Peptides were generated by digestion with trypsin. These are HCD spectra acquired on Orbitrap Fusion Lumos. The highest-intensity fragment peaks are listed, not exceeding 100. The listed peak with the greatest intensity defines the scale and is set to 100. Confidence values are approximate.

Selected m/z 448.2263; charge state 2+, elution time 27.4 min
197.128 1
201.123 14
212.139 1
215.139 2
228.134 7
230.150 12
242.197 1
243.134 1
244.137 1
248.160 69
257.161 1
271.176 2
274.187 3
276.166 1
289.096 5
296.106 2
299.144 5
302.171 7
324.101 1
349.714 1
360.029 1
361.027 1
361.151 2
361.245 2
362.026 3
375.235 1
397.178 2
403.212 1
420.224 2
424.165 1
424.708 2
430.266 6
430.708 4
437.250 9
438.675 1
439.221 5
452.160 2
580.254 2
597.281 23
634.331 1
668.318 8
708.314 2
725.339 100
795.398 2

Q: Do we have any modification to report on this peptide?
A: Yes. Modification(s): carbamidomethylation on C5.

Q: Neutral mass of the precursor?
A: From (m/z − 1.00728) × 2 we get 894.438 Da.

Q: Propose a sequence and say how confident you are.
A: {"GIGAC[Carbamidomethyl]YVR": "secure"}

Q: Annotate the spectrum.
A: 274.187 -> y2 +VR | 437.250 -> y3 +Y | 597.281 -> y4 +C[Carbamidomethyl] | 299.144 -> y4^2+ | 668.318 -> y5 +A | 725.339 -> y6 +G | 228.134 -> b3 +GIG | 257.161 -> y2-NH3 | 420.224 -> y3-NH3 | 580.254 -> y4-NH3 | 708.314 -> y6-NH3 | 439.221 -> parent-H2O^2+ | 289.096 -> internal GAC[Carbamidomethyl] | 296.106 -> internal C[Carbamidomethyl]Y-CO | 324.101 -> internal C[Carbamidomethyl]Y | 452.160 -> internal GAC[Carbamidomethyl]Y

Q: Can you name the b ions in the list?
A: b3.

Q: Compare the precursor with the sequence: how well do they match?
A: Referenced to the computed m/z of 448.2264, the error is -0.1 ppm.

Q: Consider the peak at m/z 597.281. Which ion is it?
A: m/z 597.281 is labelled y4, which refers to the last 4 residues (CYVR), charge 1+.